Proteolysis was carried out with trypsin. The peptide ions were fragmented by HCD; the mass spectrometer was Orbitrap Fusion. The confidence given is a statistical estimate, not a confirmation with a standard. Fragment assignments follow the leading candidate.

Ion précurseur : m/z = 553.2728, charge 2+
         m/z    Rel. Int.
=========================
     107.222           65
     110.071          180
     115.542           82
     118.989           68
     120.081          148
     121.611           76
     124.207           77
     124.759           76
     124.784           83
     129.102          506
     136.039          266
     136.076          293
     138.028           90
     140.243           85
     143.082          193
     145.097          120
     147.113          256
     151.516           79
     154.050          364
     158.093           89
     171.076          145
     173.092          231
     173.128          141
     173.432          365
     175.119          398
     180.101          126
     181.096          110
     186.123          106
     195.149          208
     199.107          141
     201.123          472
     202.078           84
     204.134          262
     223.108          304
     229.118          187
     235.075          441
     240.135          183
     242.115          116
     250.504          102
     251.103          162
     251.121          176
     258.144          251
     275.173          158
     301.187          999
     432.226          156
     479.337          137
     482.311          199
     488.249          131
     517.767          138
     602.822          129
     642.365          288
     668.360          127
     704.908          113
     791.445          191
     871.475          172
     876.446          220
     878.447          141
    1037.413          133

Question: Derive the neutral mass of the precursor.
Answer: 1104.531 Da. Working: subtract the proton mass 1.00728 from the m/z, then multiply by 2.

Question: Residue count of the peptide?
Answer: The peptide has 11 residues.

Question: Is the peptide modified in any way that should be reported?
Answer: Modified: yes (oxidation on M2).

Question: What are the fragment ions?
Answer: 147.11 [y1+]; 204.13 [y2+]; 301.19 [y3+]; 432.23 [y4+]; 642.37 [y6+]; 871.48 [y9+]; 235.08 [b2+]; 129.10 [y1-H2O+]; 186.12 [y2-H2O+]; 171.08 [b2-CH4SO+]; 242.12 [b3-CH4SO+]

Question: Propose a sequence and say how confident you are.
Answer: SM[Oxidation]AGTPLMPGK
Chance of being right: 99%
Other contenders: n/a

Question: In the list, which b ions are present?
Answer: b2.